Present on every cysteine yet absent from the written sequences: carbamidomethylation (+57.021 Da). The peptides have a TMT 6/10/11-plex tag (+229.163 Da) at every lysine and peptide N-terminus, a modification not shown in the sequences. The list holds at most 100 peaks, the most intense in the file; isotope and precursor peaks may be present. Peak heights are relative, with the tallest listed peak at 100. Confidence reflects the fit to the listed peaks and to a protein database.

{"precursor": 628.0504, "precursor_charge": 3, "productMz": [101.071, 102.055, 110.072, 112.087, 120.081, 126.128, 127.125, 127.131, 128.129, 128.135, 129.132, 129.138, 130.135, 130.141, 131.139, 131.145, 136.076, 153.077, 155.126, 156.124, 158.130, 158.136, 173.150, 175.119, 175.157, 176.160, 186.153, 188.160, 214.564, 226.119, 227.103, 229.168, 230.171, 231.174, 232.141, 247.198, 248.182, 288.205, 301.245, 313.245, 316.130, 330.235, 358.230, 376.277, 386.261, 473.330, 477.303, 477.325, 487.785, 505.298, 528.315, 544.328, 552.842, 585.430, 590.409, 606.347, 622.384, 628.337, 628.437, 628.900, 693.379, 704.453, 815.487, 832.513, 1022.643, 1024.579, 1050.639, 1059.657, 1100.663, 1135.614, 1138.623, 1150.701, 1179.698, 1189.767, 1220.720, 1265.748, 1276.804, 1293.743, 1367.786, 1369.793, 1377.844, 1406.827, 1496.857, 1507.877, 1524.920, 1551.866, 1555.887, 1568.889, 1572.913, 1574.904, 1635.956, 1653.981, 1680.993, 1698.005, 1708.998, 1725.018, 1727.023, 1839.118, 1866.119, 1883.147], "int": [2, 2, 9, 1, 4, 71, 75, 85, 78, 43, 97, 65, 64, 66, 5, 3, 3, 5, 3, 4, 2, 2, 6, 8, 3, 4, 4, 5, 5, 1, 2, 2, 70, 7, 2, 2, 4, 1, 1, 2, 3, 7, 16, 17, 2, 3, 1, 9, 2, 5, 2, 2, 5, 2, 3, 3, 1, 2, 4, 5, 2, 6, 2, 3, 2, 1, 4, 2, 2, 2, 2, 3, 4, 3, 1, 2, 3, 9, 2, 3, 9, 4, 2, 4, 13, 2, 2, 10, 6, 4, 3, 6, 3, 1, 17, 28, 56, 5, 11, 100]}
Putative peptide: QFTSKQNLTK
Assignment confidence: near certain
PTMs: only the fixed ones; Chemical formula: C76[13C]12H147N18[15N]3O23; Calculated mass: 1881.1292 Da; Precursor mass error: +0.1 ppm; Intensity explained: 67%; Backbone bonds with an ion: 9 of 9; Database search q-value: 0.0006; From protein: Zinc finger protein 800 (ZNF800, Q2TB10); Protein positions: 494-503; Species: Homo sapiens; Residues whose order the peaks leave open: none
Annotation: 101.071 (immonium Q) | 120.081 (immonium F) | 126.128 (reporter ion) | 127.125 (reporter ion) | 127.131 (reporter ion) | 128.129 (reporter ion) | 128.135 (reporter ion) | 129.132 (reporter ion) | 129.138 (reporter ion) | 130.135 (reporter ion) | 130.141 (reporter ion) | 131.139 (reporter ion) | 131.145 (reporter ion) | 230.171 (cleaved tag) | 231.174 (cleaved tag isotope) | 330.235 (a1) | 358.230 (b1) | 376.277 (y1) | 477.303 (a2) | 477.325 (y2) | 505.298 (b2) | 590.409 (y3) | 606.347 (b3) | 693.379 (b4) | 704.453 (y4) | 815.487 (y5-NH3) | 832.513 (y5) | 1022.643 (a5) | 1050.639 (b5) | 1189.767 (y6) | 1276.804 (y7) | 1377.844 (y8) | 1524.920 (y9)

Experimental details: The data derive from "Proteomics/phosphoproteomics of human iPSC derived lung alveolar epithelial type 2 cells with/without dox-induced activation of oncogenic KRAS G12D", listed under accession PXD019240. Sample origin: Homo sapiens. Proteins were cut into peptides with trypsin. Instrument of acquisition: Q Exactive HF-X. Note that fragments of known charge are reported as if singly charged.